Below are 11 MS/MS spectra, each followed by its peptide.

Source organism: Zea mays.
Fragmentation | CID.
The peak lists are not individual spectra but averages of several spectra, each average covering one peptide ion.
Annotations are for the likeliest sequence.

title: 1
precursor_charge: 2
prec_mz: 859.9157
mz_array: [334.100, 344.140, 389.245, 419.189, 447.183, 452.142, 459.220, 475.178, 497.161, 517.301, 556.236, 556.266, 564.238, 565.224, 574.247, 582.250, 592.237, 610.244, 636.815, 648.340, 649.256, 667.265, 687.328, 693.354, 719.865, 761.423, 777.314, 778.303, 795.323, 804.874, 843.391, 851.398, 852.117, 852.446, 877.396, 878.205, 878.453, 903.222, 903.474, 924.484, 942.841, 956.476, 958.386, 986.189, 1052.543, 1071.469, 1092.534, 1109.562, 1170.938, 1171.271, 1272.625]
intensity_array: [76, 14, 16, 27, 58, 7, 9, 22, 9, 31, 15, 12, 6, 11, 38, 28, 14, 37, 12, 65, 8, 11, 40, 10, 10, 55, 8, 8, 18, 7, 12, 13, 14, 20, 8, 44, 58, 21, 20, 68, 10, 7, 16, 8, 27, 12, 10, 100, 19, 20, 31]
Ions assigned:
389.25: y3+
517.30: y4+
648.34: y5+
761.42: y6+
924.48: y7+
1052.54: y8+
1109.56: y9+
1272.63: y10+
636.82: y10++
693.35: y11++
334.10: b3+
447.18: b4+
610.24: b5+
667.27: b6+
795.32: b7+
958.39: b8+
1071.47: b9+
1092.53: y9-NH3+
592.24: b5-H2O+
649.26: b6-H2O+
777.31: b7-H2O+
778.30: b7-NH3+
419.19: a4+
582.25: a5+
851.40: precursor-NH3++
Leading candidate: SMDLYGQYIMQTLR
Assignment confidence: near certain
Theoretical neutral mass: 1717.8168 Da

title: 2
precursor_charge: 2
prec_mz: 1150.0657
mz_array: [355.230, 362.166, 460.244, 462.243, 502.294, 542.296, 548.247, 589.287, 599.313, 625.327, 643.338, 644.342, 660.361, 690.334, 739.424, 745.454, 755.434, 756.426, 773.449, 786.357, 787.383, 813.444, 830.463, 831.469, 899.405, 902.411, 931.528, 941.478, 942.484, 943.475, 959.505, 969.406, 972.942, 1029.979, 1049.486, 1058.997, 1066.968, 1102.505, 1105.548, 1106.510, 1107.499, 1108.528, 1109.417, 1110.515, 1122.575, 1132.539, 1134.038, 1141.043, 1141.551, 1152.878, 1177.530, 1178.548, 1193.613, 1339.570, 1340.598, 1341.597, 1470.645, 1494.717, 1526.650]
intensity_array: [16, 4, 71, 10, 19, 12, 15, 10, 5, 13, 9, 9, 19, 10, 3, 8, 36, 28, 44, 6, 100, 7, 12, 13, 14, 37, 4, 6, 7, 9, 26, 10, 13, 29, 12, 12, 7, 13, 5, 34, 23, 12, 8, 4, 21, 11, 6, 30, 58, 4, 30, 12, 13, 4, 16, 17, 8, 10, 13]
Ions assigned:
460.24: y4+
589.29: y5+
690.33: y6+
787.38: y7+
902.41: y8+
1049.49: y9+
1106.51: y10+
1177.53: y11+
1340.60: y12+
1526.65: y14+
899.41: y17++
972.94: y18++
355.23: b3+
502.29: b4+
660.36: b6+
773.45: b7+
830.46: b8+
959.51: b9+
1122.58: b10+
1193.61: b11+
542.30: b5-NH3+
643.34: b6-NH3+
755.43: b7-H2O+
756.43: b7-NH3+
813.44: b8-NH3+
941.48: b9-H2O+
942.48: b9-NH3+
1105.55: b10-NH3+
1494.72: b14-H2O+
745.45: a7+
1141.04: precursor-H2O++
1141.55: precursor-NH3++
831.47: b8+ M+1
1107.50: y10+ M+1
1178.55: y11+ M+1
1341.60: y12+ M+1
Leading candidate: QLLFGTLGEYAGFDPTEPTSR
Assignment confidence: near certain
Theoretical neutral mass: 2298.1168 Da

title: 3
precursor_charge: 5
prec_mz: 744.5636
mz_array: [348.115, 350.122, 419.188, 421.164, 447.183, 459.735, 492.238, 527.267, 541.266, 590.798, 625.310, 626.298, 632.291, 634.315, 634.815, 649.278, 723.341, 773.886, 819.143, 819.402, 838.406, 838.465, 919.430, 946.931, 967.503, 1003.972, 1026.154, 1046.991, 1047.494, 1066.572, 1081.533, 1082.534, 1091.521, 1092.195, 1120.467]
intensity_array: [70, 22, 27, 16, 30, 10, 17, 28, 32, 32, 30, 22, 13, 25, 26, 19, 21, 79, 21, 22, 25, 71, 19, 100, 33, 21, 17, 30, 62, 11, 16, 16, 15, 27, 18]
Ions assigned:
723.34: y6+
773.89: y13++
838.41: y14++
946.93: y16++
1046.99: y18++
1026.15: y27+++
1091.52: y29+++
348.12: b3+
447.18: b4+
819.40: y7-NH3+
459.74: y8-NH3++
419.19: a4+
1047.49: y18++ M+1
Leading candidate: TMDVPVNTLHAQGYVSIGC(cam)EPC(cam)TRPVLPGQHER
Assignment confidence: very likely
Theoretical neutral mass: 3717.7814 Da

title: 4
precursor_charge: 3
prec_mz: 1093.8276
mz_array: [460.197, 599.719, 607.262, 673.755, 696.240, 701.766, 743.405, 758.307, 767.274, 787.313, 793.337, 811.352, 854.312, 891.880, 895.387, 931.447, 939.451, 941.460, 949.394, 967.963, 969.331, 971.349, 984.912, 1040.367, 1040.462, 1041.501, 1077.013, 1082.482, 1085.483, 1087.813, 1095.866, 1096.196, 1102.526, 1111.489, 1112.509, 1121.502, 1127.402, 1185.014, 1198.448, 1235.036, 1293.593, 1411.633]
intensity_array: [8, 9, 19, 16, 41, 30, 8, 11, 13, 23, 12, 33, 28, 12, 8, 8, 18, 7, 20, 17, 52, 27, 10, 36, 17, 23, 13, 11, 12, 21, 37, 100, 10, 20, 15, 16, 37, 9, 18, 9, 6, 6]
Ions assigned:
696.24: y6+
767.27: y7+
854.31: y8+
969.33: y9+
1040.37: y10+
1127.40: y11+
1198.45: y12+
599.72: y12++
701.77: y14++
758.31: y15++
891.88: y18++
949.39: y19++
984.91: y20++
1235.04: y25++
460.20: b5+
607.26: b6+
811.35: b8+
1040.46: b10+
1111.49: b11+
793.34: b8-H2O+
1293.59: b13-H2O+
1087.81: precursor-H2O+++
1112.51: b11+ M+1
Leading candidate: SVADSFGFTQASLADPLGLGFASADSAC(cam)C(cam)GSGR
Assignment confidence: near certain
Theoretical neutral mass: 3278.4608 Da

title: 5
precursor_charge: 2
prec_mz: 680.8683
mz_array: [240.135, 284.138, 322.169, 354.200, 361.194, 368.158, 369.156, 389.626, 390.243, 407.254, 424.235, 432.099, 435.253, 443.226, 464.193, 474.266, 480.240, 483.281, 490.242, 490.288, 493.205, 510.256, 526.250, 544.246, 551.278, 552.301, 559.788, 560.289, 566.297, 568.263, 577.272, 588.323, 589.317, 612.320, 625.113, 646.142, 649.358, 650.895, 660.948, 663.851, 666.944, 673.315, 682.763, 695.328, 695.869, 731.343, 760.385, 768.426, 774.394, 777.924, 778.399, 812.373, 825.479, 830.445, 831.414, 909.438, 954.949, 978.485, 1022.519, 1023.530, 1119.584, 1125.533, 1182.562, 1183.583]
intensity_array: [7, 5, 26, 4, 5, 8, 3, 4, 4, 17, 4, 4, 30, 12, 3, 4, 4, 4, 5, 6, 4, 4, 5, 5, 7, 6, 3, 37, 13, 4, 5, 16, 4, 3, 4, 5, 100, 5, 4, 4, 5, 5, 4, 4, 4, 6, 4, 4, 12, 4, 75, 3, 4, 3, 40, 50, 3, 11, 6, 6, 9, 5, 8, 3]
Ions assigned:
552.30: y4+
649.36: y5+
778.40: y6+
909.44: y7+
1022.52: y8+
560.29: y9++
760.39: y6-H2O+
322.17: b3-NH3+
435.25: b4-NH3+
566.30: b5-NH3+
695.33: b6-NH3+
731.34: internal PLMEPY
1023.53: y8+ M+1
Leading candidate: QLPLMEPYLTR
Assignment confidence: near certain
Theoretical neutral mass: 1359.7221 Da

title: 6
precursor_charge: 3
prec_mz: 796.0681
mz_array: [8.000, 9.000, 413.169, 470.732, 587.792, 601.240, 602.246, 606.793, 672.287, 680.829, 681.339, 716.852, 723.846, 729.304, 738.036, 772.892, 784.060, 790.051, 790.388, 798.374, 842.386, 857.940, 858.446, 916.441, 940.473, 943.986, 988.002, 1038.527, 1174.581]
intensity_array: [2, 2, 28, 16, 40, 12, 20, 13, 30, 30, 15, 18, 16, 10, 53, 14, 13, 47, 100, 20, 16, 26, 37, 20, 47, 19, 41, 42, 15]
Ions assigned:
940.47: y10+
470.73: y10++
1174.58: y12+
587.79: y12++
680.83: y13++
772.89: y15++
857.94: y17++
943.99: y19++
738.04: y22+++
413.17: b4+
601.24: b6+
672.29: b7+
729.30: b8+
842.39: b9+
606.79: b12++
723.85: b14++
790.05: precursor-H2O+++
790.39: precursor-NH3+++
681.34: y13++ M+1
858.45: y17++ M+1
Leading candidate: SSHTSTAGLLAWPHPDGAGSLPAR
Assignment confidence: very likely
Theoretical neutral mass: 2385.1826 Da

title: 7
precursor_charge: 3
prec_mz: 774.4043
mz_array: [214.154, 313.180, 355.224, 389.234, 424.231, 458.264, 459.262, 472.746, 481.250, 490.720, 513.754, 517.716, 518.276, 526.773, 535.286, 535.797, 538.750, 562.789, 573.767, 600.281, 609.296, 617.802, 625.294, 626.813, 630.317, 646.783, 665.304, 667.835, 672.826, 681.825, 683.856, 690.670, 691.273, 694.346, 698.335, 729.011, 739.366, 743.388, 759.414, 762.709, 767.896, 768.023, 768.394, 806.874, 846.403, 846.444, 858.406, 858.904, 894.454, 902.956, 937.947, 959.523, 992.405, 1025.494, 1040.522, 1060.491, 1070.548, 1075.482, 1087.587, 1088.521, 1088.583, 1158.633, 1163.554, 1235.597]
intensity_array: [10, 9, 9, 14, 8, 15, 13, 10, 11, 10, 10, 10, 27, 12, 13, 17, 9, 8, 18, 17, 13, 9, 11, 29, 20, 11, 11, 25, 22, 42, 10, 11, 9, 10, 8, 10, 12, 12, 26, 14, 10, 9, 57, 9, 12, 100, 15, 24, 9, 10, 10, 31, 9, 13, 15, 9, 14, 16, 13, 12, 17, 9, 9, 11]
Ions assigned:
389.23: y3+
518.28: y4+
759.41: y6+
846.44: y7+
959.52: y8+
1087.59: y9+
1158.63: y10+
858.90: y16++
1040.52: y19++
355.22: b3+
481.25: b9++
1163.55: b11+
617.80: b12++
681.83: b13++
1070.55: y9-NH3+
535.29: y9-H2O++
472.75: b9-NH3++
573.77: b11-NH3++
609.30: b12-NH3++
672.83: b13-H2O++
214.15: a2+
768.39: precursor-H2O+++
313.18: internal AQL
1088.58: y9+ M+1
Leading candidate: QLLLHPGSDDSAQLSQIEIEK
Assignment confidence: near certain
Theoretical neutral mass: 2320.1911 Da

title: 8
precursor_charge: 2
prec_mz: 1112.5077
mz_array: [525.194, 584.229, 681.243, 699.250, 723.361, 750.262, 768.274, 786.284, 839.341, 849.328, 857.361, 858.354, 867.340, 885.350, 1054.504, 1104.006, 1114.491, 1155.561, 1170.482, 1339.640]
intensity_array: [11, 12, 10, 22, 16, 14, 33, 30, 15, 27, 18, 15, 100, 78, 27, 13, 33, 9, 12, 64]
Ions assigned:
723.36: y7+
1054.50: y10+
1155.56: y11+
1339.64: y13+
584.23: b5+
699.25: b6+
786.28: b7+
885.35: b8+
1170.48: b11+
681.24: b6-H2O+
768.27: b7-H2O+
867.34: b8-H2O+
857.36: a8+
525.19: internal FFDD
858.35: a8+ M+1
Leading candidate: SSFFDDSVPSTPAYTSGFSPK
Assignment confidence: very likely
Theoretical neutral mass: 2223.0008 Da

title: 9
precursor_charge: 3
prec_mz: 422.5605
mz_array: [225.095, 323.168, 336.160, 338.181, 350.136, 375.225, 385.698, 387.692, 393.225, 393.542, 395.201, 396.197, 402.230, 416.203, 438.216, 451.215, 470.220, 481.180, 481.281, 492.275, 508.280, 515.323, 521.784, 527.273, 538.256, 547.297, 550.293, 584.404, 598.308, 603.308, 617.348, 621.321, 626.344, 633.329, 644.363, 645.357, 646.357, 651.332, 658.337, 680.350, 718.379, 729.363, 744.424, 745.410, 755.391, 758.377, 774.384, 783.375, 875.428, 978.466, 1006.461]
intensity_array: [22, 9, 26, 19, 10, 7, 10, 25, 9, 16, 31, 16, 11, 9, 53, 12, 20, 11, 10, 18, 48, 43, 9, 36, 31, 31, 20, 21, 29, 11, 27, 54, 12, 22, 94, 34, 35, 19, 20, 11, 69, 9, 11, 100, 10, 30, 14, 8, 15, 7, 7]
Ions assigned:
492.28: y4+
621.32: y5+
758.38: y6+
393.54: y10+++
225.10: b2+
338.18: b3+
395.20: b4+
508.28: b5+
323.17: b6++
774.38: b7+
387.69: b7++
875.43: b8+
438.22: b8++
1006.46: b9+
603.31: y5-H2O+
978.47: a9+
633.33: precursor++
396.20: b4+ M+1
Leading candidate: SHLGIHETMIK
Assignment confidence: near certain
Theoretical neutral mass: 1264.6598 Da

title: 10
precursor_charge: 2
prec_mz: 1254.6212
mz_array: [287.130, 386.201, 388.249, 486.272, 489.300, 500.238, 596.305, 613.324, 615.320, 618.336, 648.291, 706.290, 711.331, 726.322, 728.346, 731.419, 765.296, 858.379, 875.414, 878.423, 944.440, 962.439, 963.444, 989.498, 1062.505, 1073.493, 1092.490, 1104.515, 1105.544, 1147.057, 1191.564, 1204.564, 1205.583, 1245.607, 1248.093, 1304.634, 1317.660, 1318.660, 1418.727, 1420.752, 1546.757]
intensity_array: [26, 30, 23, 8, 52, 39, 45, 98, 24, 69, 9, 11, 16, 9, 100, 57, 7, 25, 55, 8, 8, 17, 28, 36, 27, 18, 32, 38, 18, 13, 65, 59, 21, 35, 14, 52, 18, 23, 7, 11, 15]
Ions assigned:
388.25: y3+
489.30: y4+
618.34: y5+
731.42: y6+
989.50: y8+
1104.52: y9+
1191.56: y10+
1304.63: y11+
1546.76: y13+
1147.06: y20++
287.13: b3+
386.20: b4+
500.24: b5+
613.32: b6+
728.35: b7+
875.41: b8+
962.44: b9+
1204.56: b11+
1317.66: b12+
858.38: b8-NH3+
944.44: b9-H2O+
1245.61: precursor-H2O++
1205.58: b11+ M+1
1318.66: b12+ M+1
Leading candidate: TNAVNLDFSEILSDEELETQLK
Assignment confidence: near certain
Theoretical neutral mass: 2507.2279 Da

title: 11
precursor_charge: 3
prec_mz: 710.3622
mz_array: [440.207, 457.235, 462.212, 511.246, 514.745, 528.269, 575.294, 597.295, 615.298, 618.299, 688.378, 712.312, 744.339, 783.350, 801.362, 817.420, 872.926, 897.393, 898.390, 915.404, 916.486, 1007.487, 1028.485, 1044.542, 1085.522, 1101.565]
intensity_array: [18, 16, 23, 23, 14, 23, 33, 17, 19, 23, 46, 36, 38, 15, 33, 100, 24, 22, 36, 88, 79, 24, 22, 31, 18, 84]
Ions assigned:
462.21: y4+
575.29: y5+
688.38: y6+
817.42: y7+
916.49: y8+
1044.54: y9+
1101.57: y10+
457.24: b4+
528.27: b5+
615.30: b6+
744.34: b7+
801.36: b8+
915.40: b9+
1028.49: b10+
440.21: b4-NH3+
511.25: b5-NH3+
597.30: b6-H2O+
783.35: b8-H2O+
897.39: b9-H2O+
Leading candidate: QQSLASEGNIGQVELLEEGK
Assignment confidence: near certain
Theoretical neutral mass: 2128.0648 Da